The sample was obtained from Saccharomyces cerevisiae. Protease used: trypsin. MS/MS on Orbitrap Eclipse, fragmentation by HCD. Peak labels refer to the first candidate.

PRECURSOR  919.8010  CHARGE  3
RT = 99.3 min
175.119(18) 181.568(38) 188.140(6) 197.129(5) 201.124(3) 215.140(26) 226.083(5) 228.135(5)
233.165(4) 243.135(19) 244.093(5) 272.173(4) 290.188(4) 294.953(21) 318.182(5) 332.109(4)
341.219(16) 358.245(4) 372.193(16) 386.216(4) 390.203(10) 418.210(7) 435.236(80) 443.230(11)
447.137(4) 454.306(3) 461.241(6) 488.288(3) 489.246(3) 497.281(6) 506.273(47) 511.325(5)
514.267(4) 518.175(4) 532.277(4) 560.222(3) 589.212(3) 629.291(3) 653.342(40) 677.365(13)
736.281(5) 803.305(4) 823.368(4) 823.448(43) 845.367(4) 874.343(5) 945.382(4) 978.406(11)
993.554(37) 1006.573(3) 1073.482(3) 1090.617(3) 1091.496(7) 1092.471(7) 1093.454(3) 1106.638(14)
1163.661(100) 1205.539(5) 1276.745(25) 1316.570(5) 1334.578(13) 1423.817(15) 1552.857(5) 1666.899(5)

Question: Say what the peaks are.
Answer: {"175.119": "y(1)+ +R", "435.236": "y(3)+ +PY", "506.273": "y(4)+ +A", "653.342": "y(5)+ +F", "823.448": "y(6)+ +K[Acetyl]", "993.554": "y(7)+ +K[Acetyl]", "497.281": "y(7)++", "1106.638": "y(8)+ +L", "1163.661": "y(9)+ +G", "1276.745": "y(10)+ +I", "1423.817": "y(11)+ +F", "1552.857": "y(12)+ +E", "1666.899": "y(13)+ +N", "243.135": "b(2)+ +EI", "390.203": "b(3)+ +F", "461.241": "b(4)+ +A", "532.277": "b(5)+ +A", "978.406": "b(9)+", "1091.496": "b(10)+ +L", "1205.539": "b(11)+ +N", "1334.578": "b(12)+ +E", "418.210": "y(3)-NH3+", "489.246": "y(4)-NH3+", "372.193": "b(3)-H2O+", "443.230": "b(4)-H2O+", "514.267": "b(5)-H2O+", "629.291": "b(6)-H2O+", "845.367": "b(8)-H2O+", "1073.482": "b(10)-H2O+", "1316.570": "b(12)-H2O+", "215.140": "a(2)+", "226.083": "int NE-H2O", "228.135": "int LN", "244.093": "int NE", "290.188": "int K[Acetyl]F-CO", "318.182": "int K[Acetyl]F", "332.109": "int DDT", "341.219": "int K[Acetyl]K[Acetyl]", "447.137": "int DDTD", "454.306": "int LK[Acetyl]K[Acetyl]", "488.288": "int K[Acetyl]K[Acetyl]F", "511.325": "int GLK[Acetyl]K[Acetyl]"}

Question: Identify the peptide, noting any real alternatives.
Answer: EIFAADDTDLNEFIGLK[Acetyl]K[Acetyl]FAPYR (confidence 90%)

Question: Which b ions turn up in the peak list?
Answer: b2, b3, b4, b5, b9, b10, b11 and b12.

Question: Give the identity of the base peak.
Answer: m/z 1163.661 is identified as y(9)+, representing the last 9 residues (GLKKFAPYR), charge 1+.

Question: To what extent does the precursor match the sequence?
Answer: The expected m/z is 919.7972, making the error +4.1 ppm.

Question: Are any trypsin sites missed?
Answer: Zero.